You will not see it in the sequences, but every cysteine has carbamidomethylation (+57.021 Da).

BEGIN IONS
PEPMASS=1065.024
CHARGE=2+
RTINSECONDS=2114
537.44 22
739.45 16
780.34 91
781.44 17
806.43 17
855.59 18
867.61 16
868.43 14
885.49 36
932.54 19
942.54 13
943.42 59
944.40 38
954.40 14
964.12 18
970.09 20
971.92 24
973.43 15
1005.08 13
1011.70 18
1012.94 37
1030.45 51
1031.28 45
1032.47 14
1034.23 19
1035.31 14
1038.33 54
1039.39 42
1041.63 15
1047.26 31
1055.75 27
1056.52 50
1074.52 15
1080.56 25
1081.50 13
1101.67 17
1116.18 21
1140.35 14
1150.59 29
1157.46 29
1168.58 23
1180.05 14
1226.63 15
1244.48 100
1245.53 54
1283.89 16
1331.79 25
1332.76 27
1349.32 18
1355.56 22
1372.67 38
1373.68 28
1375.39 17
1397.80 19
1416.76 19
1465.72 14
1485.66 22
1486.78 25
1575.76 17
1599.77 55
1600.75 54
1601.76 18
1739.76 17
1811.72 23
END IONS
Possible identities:
1. TTIDVNLQSTLYDQFAGDK, 0.99
Modifications: none; Calculated mass: 2128.0324 Da; Cleavages seen: 10 of 18; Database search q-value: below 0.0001
Interpreted peaks:
* 780.34 = y7
* 943.42 = y8
* 1056.52 = y9
* 1157.46 = y10
* 1244.48 = y11
* 1372.67 = y12
* 1485.66 = y13
* 1599.77 = y14
* 964.12 = y17++
* 885.49 = b8
* 1739.76 = b15
* 739.45 = b7-H2O
* 867.61 = b8-H2O
* 954.40 = b9-H2O
* 1168.58 = b11-H2O
* 1331.79 = b12-H2O
* 1332.76 = b12-NH3
* 1575.76 = b14-NH3
* 781.44 = y7 isotope
* 944.40 = y8 isotope
* 1245.53 = y11 isotope
* 1373.68 = y12 isotope
* 1486.78 = y13 isotope
* 1600.75 = y14 isotope

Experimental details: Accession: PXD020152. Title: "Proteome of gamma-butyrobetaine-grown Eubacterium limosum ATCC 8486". The material is from Eubacterium limosum. The sample: strain: ATCC 8486; genome: CP019962.1; material: cells; treatment: gamma-butyrobetaine as growth substrate; dose: 50 mM; medium: defined anaerobic low salt medium. Proteolytic enzyme: trypsin. Spectrometer: Orbitrap Fusion. Expect fragment mass errors of up to 0.5 m/z.